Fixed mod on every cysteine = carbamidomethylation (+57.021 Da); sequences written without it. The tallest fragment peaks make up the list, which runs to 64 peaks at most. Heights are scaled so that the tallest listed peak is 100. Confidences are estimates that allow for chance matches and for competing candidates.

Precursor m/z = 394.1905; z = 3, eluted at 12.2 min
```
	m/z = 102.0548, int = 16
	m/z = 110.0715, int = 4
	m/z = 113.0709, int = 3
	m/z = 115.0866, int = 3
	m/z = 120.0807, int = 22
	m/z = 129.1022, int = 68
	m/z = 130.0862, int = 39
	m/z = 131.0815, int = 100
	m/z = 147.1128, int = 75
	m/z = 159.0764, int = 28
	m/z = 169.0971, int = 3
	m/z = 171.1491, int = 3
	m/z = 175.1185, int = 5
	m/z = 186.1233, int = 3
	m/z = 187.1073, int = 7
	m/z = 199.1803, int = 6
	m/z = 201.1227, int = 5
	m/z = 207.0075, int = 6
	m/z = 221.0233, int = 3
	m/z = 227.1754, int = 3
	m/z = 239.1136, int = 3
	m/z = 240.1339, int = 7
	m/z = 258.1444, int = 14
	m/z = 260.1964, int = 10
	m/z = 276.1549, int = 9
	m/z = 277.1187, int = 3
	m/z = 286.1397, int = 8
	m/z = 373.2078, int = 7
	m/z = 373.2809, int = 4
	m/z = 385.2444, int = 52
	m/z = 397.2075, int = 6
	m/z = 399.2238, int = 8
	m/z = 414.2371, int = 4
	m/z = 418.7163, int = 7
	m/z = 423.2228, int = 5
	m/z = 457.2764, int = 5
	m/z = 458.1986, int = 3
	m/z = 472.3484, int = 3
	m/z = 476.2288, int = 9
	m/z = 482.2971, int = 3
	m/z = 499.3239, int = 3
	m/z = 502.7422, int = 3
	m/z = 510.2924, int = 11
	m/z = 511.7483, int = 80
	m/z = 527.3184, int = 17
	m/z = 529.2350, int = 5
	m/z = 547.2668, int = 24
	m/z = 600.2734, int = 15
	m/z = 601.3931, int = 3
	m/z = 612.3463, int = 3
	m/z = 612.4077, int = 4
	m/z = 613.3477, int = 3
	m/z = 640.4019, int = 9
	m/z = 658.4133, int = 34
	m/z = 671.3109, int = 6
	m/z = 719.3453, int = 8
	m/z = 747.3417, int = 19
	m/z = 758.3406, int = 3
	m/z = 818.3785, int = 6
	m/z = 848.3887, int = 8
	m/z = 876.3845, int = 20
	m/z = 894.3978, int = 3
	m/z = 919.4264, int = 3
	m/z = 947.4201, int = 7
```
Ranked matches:
#1 SAADRDAAFEK - 99%
PTMs: none | Precursor mass error: -2.0 ppm | Explained intensity: 59% | Bond coverage: 7 of 10 | Neutral mass: 1179.550 Da | Stretches of unproven order: R5-A8
Peak identities:
y1 147.1128
y2 276.1549
y3 423.2228
y7^2 418.7163
y8^2 476.2288
y9^2 511.7483
y10^2 547.2668
b2 159.0764
b8 758.3406
y1-H2O 129.1022
y1-NH3 130.0862
y2-H2O 258.1444
y9-H2O^2 502.7422
a2 131.0815
int(FE) 277.1187
int(ADRD) 458.1986
immonium E 102.0548
immonium F 120.0807
Apparently also in the isolation window: KGEVLIK, charge 2, m/z 393.76; its peaks: b2 186.1233, y2 260.1964, y3 373.2809, b4 414.2371, y4 472.3484, b5 527.3184, y5 601.3931, b6 640.4019, y6 658.4133

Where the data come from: Digest: trypsin. Mass spectrometer: Orbitrap Exploris 480. Fragmentation method: HCD.